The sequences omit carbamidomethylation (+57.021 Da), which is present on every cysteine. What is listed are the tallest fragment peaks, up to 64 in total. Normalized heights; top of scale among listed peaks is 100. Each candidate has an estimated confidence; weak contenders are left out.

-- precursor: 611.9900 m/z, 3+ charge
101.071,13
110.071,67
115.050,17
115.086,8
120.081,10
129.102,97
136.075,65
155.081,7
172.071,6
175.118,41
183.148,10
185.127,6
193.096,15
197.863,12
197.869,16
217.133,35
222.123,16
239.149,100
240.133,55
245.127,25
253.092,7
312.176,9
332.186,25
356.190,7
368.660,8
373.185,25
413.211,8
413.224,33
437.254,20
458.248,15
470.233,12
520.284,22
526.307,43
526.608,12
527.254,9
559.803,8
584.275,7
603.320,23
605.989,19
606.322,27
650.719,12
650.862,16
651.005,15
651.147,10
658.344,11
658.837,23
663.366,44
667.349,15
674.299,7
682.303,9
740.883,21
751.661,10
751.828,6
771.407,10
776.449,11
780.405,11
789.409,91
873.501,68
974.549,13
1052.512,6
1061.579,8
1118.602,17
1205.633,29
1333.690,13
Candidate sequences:
1. QKPFQSGSTPLHLTHR, probability 90%
Formula: C81H128N26O23; Precursor mass error: -8.9 ppm; Share of listed intensity explained: 67%; Taxon: Homo sapiens
Assigned peaks:
101.071 → a1
110.071 → imm H
120.081 → b2-H2O++
175.118 → y1
217.133 → int. PF-CO
239.149 → b2-H2O
240.133 → b2-NH3
245.127 → int. PF
312.176 → y2
332.186 → y5++
373.185 → int. PFQ
413.224 → y3
437.254 → y7++
526.307 → y4
526.608 → y14+++
559.803 → y10++
603.320 → y11++
605.989 → parent-H2O+++
606.322 → parent-NH3+++
658.344 → y12-H2O++
658.837 → y12-NH3++
663.366 → y5
667.349 → y12++
740.883 → y13++
776.449 → y6
780.405 → y14-H2O++
789.409 → y14++
873.501 → y7
974.549 → y8
1061.579 → y9
1118.602 → y10
1205.633 → y11
1333.690 → y12

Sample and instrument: The sample derives from Homo sapiens. Sample details: strain: HEK293; material: cells; method: SILAC labelling; fraction: 04. Protease: trypsin. Precursors were fragmented using HCD.